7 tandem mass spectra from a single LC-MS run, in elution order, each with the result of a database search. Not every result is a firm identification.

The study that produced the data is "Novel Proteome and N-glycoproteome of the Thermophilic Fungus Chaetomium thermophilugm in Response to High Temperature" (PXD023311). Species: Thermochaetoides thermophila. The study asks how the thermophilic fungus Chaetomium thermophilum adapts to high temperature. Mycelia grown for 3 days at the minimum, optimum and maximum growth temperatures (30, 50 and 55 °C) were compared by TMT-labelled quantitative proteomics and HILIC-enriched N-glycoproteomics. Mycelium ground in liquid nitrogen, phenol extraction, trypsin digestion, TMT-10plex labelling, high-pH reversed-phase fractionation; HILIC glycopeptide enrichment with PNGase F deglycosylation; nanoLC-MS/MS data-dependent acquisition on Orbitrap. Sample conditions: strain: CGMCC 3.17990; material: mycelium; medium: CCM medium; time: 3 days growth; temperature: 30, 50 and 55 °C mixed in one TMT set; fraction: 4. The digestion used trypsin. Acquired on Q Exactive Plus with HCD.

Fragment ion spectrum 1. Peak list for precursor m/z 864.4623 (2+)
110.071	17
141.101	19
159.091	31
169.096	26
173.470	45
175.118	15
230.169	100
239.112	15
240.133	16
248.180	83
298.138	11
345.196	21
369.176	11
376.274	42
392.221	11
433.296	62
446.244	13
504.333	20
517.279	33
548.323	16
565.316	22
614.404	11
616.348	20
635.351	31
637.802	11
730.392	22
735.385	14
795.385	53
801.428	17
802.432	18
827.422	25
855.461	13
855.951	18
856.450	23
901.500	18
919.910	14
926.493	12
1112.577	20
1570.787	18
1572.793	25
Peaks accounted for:
- 376.274: y1
- 504.333: y3
- 827.422: y5
- 926.493: y6
- 345.196: b1
- 446.244: b2
- 517.279: b3
- 616.348: b4
- 730.392: b5
- 801.428: b6
- 230.169: cleaved tag
- 802.432: b6 iso1
Top hit: (tmt)-DTAVNAVC(cam)YGAK(tmt) selected as M+1
Match confidence: 0.98
Not ruled out: nothing close
PTMs: a TMT 6/10/11-plex tag on the N-terminus, carbamidomethylation on C8 and a TMT 6/10/11-plex tag on K12
Calculated monoisotopic mass: 1725.9126 Da
Intensity explained: 34%
Precursor neutral mass: 1726.910 Da (M+1 peak)

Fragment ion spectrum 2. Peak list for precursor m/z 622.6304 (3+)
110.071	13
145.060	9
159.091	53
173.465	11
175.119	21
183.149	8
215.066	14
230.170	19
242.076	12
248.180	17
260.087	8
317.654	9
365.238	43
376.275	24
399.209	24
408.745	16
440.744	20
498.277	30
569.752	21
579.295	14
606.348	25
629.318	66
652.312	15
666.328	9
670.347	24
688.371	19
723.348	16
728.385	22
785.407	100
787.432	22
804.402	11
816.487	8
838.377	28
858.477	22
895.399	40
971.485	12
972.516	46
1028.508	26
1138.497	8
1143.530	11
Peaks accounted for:
- 175.119: y1
- 399.209: y3
- 498.277: y4
- 629.318: y5
- 728.385: y6
- 785.407: y7
- 971.485: y8
- 1028.508: y9
- 1143.530: y10
- 652.312: b3
- 723.348: b4
- 838.377: b5
- 895.399: b6
- 1138.497: b8
- 110.071: immonium H
- 159.091: immonium W
- 230.170: cleaved tag
Top hit: (tmt)-D(cam)SYADGWGVMVSHR
Match confidence: 0.70
Not ruled out: nothing close
Precursor neutral mass: 1864.869 Da

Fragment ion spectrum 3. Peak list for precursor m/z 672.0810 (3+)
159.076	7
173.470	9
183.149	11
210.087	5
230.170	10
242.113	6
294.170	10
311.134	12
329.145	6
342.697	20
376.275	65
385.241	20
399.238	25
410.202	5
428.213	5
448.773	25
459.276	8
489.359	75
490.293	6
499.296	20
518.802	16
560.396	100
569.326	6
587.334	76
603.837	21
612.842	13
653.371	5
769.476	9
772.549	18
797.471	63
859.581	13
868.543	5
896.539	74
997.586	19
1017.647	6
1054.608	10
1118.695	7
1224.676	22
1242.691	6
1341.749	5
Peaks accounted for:
- 376.275: y1
- 489.359: y2
- 560.396: y3
- 772.549: y5
- 859.581: y6
- 1017.647: y8
- 1118.695: y9
- 459.276: b2
- 587.334: b3
- 797.471: b5
- 896.539: b6
- 997.586: b7
- 1054.608: b8
- 1242.691: b10
- 1341.749: b11
- 769.476: y13-H2O²⁺
- 569.326: b3-H2O
- 1224.676: b10-H2O
- 868.543: a6
- 159.076: int(TG)
- 230.170: cleaved tag
Top hit: (tmt)-TQQPIVTGTSVIAIK(tmt)
Match confidence: 0.99
Not ruled out: nothing close
PTMs: a TMT 6/10/11-plex tag on the N-terminus and a TMT 6/10/11-plex tag on K15
Calculated monoisotopic mass: 2013.2240 Da
Intensity explained: 72%
Precursor neutral mass: 2013.221 Da

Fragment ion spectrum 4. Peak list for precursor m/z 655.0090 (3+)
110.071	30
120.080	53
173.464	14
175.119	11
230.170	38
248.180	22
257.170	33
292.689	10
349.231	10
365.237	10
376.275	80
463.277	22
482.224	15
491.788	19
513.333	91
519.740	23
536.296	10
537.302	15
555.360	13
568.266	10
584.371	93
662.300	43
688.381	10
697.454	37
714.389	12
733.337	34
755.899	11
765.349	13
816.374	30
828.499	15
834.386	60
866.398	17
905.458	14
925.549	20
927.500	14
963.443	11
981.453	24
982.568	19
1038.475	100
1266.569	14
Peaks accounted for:
- 376.275: y1
- 513.333: y2
- 257.170: y2²⁺
- 584.371: y3
- 292.689: y3²⁺
- 697.454: y4
- 349.231: y4²⁺
- 828.499: y5
- 925.549: y6
- 463.277: y6²⁺
- 982.568: y7
- 491.788: y7²⁺
- 110.071: immonium H
- 120.080: immonium F
- 230.170: cleaved tag
Top hit: (tmt)-C(cam)VGDATFGPMLAHK(tmt) selected as M+1
Match confidence: 0.90
Not ruled out: nothing close
PTMs: a TMT 6/10/11-plex tag on the N-terminus, carbamidomethylation on C1 and a TMT 6/10/11-plex tag on K14
Calculated monoisotopic mass: 1961.0269 Da
Intensity explained: 51%
Precursor neutral mass: 1962.005 Da (M+1 peak)

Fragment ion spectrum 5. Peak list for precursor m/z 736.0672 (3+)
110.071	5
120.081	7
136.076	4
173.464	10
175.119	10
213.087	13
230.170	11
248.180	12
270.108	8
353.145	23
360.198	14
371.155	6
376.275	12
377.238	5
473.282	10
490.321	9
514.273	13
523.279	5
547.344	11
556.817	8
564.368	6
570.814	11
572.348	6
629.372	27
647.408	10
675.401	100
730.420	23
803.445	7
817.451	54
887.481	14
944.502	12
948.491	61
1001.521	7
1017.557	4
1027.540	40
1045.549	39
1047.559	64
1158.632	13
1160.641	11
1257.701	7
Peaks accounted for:
- 175.119: y1
- 360.198: y3
- 473.282: y4
- 572.348: y5
- 629.372: y6
- 730.420: y7
- 817.451: y8
- 948.491: y9
- 1047.559: y10
- 1160.641: y11
- 377.238: b1
- 490.321: b2
- 547.344: b3
- 675.401: b4
- 887.481: b6
- 944.502: b7
- 1045.549: b8
- 1158.632: b9
- 1257.701: b10
- 1027.540: b8-H2O
- 647.408: a4
- 1017.557: a8
- 213.087: int(PD)
- 270.108: int(PDG)
- 371.155: int(PDGT)
- 120.081: immonium F
- 230.170: cleaved tag
Top hit: (tmt)-FLGQPDGTIVMSTGVIGQR selected as M+1
Match confidence: 0.99
Not ruled out: nothing close
PTMs: a TMT 6/10/11-plex tag on the N-terminus
Calculated monoisotopic mass: 2204.1826 Da
Intensity explained: 83%
Precursor neutral mass: 2205.180 Da (M+1 peak)

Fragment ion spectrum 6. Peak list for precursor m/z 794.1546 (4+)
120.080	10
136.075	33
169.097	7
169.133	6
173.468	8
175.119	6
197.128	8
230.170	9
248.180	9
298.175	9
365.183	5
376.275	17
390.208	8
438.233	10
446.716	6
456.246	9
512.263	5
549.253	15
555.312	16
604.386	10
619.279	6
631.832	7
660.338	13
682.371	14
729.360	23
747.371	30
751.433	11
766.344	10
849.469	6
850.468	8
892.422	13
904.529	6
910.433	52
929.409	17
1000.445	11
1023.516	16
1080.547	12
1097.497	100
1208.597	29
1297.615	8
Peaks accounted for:
- 175.119: y1
- 390.208: y3
- 619.279: y5
- 766.344: y6
- 929.409: y7
- 1000.445: y8
- 1097.497: y9
- 549.253: y9²⁺
- 1297.615: y11
- 660.338: b4
- 747.371: b5
- 910.433: b6
- 1023.516: b7
- 1080.547: b8
- 1208.597: b9
- 729.360: b5-H2O
- 892.422: b6-H2O
- 169.097: int(PA)
- 169.133: int(PV-CO)
- 197.128: int(PV)
- 298.175: int(PVT)
- 456.246: int(PVTSA)
- 555.312: int(PVTSAV)
- 120.080: immonium F
- 136.075: immonium Y
- 230.170: cleaved tag
Top hit: (tmt)-ETAESYLGQPVTSAVITVPAYFNDSQR selected as M+1
Match confidence: 0.99
Not ruled out: nothing close
PTMs: a TMT 6/10/11-plex tag on the N-terminus
Calculated monoisotopic mass: 3171.5927 Da
Intensity explained: 79%
Precursor neutral mass: 3172.589 Da (M+1 peak)

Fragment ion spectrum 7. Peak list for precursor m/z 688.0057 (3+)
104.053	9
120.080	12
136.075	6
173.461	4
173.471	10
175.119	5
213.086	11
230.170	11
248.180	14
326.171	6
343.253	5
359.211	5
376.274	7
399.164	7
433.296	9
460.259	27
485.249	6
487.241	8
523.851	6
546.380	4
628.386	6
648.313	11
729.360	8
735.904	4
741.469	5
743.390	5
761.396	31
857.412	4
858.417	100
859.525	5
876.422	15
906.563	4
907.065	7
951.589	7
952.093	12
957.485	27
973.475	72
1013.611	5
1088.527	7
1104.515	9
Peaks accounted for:
- 175.119: y1
- 485.249: y3
- 648.313: y4
- 761.396: y5
- 876.422: y6
- 973.475: y7
- 487.241: y7²⁺
- 1104.515: y8
- 359.211: b1
- 460.259: b2
- 743.390: b4
- 858.417: b5
- 957.485: b6
- 1088.527: b7
- 213.086: int(PD)
- 326.171: int(PDL)
- 399.164: int(PWD)
- 104.053: immonium M
- 120.080: immonium F
- 136.075: immonium Y
- 230.170: cleaved tag
Top hit: (tmt)-ETPWDVMPDLYFYR selected as M+1
Match confidence: 0.99
Not ruled out: nothing close
PTMs: a TMT 6/10/11-plex tag on the N-terminus
Calculated monoisotopic mass: 2059.9916 Da
Intensity explained: 76%
Precursor neutral mass: 2060.995 Da (M+1 peak)